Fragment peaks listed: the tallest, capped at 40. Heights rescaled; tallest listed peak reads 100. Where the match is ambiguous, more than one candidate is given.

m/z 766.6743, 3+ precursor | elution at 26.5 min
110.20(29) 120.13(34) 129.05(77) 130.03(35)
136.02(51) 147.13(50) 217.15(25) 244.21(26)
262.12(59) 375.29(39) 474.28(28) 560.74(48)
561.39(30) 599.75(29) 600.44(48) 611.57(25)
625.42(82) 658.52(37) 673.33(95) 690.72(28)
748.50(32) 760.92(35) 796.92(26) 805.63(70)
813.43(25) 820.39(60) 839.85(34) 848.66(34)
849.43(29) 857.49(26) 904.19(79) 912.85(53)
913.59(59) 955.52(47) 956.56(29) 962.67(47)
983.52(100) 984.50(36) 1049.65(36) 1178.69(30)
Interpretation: TREGNDFYHEMNDSQVLDK
Reliability: secure, 99%
Elemental formula: C96H144N28O36S | Calculated monoisotopic mass: 2297.0019 Da | Precursor error: -0.3 ppm | Matched intensity: 66% | Cleavages seen: 12 of 18 | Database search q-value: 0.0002 | Protein: ATP synthase subunit beta (atpD, P57124) | Location: 189-207
What each peak is: y1 (147.13), y2 (262.12), y3 (375.29), y4 (474.28), y9 (1049.65), y10 (1178.69), y11(2+) (658.52), y13(2+) (813.43), b6 (673.33), b7 (820.39), b8 (983.52), b9(2+) (560.74), b10(2+) (625.42), b11(2+) (690.72), b13(2+) (805.63), b14(2+) (848.66), b15(2+) (912.85), b16(2+) (962.67), y2-H2O (244.21), b14-H2O(2+) (839.85), parent-H2O(3+) (760.92), H immonium (110.20), F immonium (120.13), Y immonium (136.02), b8 13C (984.50)

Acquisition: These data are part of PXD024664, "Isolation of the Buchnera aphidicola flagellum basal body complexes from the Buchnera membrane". Sample: Buchnera aphidicola str. APS (Acyrthosiphon pisum). The sample: strain: APS (symbiont of Acyrthosiphon pisum); material: Buchnera cells isolated from pea aphids; host: Acyrthosiphon pisum line LSR1, 4th instar. Cleavage enzyme: trypsin. Acquisition instrument: Orbitrap Fusion. MS2 resolution: low (0.5 m/z tolerance).